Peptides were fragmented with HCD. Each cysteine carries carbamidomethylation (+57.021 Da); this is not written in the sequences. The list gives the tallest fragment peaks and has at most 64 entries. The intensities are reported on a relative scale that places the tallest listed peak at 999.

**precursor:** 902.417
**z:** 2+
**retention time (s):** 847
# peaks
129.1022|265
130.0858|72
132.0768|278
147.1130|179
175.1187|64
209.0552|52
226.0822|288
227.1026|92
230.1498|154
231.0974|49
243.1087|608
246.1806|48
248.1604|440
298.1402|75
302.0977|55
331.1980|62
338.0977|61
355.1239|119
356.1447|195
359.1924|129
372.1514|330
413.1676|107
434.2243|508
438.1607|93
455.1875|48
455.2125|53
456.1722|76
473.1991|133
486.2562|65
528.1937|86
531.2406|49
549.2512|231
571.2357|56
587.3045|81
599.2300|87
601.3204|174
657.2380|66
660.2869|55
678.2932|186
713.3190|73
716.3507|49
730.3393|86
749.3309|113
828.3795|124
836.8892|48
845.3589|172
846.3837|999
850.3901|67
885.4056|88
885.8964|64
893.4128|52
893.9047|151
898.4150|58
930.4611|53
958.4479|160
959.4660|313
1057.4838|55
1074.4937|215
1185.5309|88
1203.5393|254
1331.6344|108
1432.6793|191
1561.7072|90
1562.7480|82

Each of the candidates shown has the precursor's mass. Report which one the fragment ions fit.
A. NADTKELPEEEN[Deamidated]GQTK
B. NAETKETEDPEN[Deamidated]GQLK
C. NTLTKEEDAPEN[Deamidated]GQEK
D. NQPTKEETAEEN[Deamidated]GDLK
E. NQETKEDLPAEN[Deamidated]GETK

E, namely NQETKEDLPAEN[Deamidated]GETK.

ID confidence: firm, 99%
Ion assignments:
129.1022: y1-H2O
130.0858: y1-NH3
147.1130: y1
226.0822: b2-NH3
230.1498: y2-H2O
231.0974: internal-ET
243.1087: b2
248.1604: y2
298.1402: internal-PAE
302.0977: internal-EN[Deamidated]G
355.1239: b3-NH3
359.1924: y3-H2O
372.1514: b3
413.1676: internal-PAEN[Deamidated]
434.2243: y4
455.1875: b4-H2O
455.2125: internal-EDLP
456.1722: b4-NH3
473.1991: b4
486.2562: internal-KEDL
531.2406: y5-H2O
549.2512: y5
599.2300: internal-PAEN[Deamidated]GE
660.2869: y6-H2O
678.2932: y6
730.3393: b6
749.3309: y7
828.3795: y8-H2O
845.3589: b7
846.3837: y8
893.4128: prec-H2O(2+)
893.9047: prec-NH3(2+)
958.4479: b8
959.4660: y9
1074.4937: y10
1185.5309: y11-H2O
1203.5393: y11
1331.6344: y12
1432.6793: y13